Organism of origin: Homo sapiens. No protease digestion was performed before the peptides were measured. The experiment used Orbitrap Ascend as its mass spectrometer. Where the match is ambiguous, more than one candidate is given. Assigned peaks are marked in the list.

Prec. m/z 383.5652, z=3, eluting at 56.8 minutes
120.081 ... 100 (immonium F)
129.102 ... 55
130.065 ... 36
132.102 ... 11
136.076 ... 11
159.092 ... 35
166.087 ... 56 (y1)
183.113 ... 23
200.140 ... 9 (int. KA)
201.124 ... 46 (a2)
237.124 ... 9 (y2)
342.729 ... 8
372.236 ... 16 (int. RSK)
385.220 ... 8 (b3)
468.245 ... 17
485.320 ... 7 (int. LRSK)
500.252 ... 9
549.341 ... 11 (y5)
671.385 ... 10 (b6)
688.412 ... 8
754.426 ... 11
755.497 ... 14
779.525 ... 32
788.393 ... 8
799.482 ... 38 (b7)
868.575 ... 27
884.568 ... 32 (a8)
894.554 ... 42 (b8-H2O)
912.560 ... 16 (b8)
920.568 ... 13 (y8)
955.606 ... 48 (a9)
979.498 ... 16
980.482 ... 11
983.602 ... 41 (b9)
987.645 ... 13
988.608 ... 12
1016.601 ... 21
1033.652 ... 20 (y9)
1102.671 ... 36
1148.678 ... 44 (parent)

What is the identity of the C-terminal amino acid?
It is phenylalanine (F).

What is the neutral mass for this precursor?
1147.674 Da, which is the difference m/z − 1.00728 multiplied by 3.

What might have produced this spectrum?
DLRSKAKIAF (confidence 99%)

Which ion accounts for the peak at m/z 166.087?
Ion: y1. m/z: 166.087. Corresponds to the last residue (F), charge 1+.

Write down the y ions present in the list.
y1, y2, y5, y8 and y9.